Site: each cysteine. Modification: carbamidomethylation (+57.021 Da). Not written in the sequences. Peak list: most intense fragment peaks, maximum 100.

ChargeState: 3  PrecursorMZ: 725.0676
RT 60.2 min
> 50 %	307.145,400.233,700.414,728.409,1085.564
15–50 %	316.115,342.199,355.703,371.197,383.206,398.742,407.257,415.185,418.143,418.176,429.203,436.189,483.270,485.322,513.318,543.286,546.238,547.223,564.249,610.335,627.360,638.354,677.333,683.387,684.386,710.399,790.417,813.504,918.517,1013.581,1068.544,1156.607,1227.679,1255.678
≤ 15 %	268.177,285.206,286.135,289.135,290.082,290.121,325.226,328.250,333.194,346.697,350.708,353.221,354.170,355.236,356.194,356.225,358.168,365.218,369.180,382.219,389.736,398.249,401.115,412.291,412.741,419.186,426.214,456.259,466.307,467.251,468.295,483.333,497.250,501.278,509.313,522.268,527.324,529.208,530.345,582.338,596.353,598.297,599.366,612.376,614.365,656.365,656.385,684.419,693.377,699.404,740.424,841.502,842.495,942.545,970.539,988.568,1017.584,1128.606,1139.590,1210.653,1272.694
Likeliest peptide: RKDINTIEDAVKLLQECK [0.99]
Modifications: only the fixed ones
Molecular formula: C92H161N27O31S
Calculated mass: 2172.1573 Da
Error: +10.9 ppm
Share of listed intensity explained: 68%
Cleavages seen: 15 of 17
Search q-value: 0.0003
Protein match: NAD-dependent protein deacetylase sirtuin-1 (SIRT1, Q96EB6)
Residues: 237-254
Taxon: Homo sapiens
Order not shown by the fragments: R1-K2, C17-K18
Peak assignments:
m/z 400.233: b3
m/z 700.414: a6
m/z 1085.564: b9
m/z 728.409: b6
m/z 307.145: y2
m/z 710.399: b6-H2O
m/z 627.360: b5
m/z 547.223: y4-NH3
m/z 677.333: y5
m/z 418.176: y3-H2O
m/z 790.417: y6
m/z 813.504: a7
m/z 513.318: b4
m/z 436.189: y3
m/z 1227.679: a11
m/z 918.517: y7
m/z 564.249: y4
m/z 1156.607: b10
m/z 383.206: b3-NH3
m/z 683.387: b12-H2O^2+
m/z 418.143: internal QEC
m/z 355.703: b6-H2O^2+
m/z 546.238: y4-H2O
m/z 371.197: internal LQE
m/z 610.335: b5-NH3
m/z 1068.544: b9-NH3
m/z 429.203: internal IEDA
m/z 316.115: internal EDA
m/z 485.322: a4
m/z 415.185: internal EDAV
m/z 1255.678: b11
m/z 543.286: b9^2+
m/z 268.177: b2-NH3
m/z 970.539: b8
m/z 599.366: a5
m/z 942.545: a8
m/z 355.236: internal LLQ
m/z 289.135: y2-H2O
m/z 290.121: y2-NH3
m/z 1128.606: a10
m/z 412.741: b7-NH3^2+
m/z 740.424: b13-NH3^2+
m/z 290.082: internal EC
m/z 382.219: b3-H2O
m/z 1017.584: y8
m/z 356.194: b6-NH3^2+
m/z 483.333: internal KLLQ
m/z 285.206: b2
m/z 841.502: b7

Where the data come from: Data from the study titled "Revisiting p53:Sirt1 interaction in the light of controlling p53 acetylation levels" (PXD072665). Organism: Homo sapiens. Experimental condition: material: recombinant Sirt1; treatment: DSBU cross-linking; extract: AspN and trypsin digest. Protease: trypsin.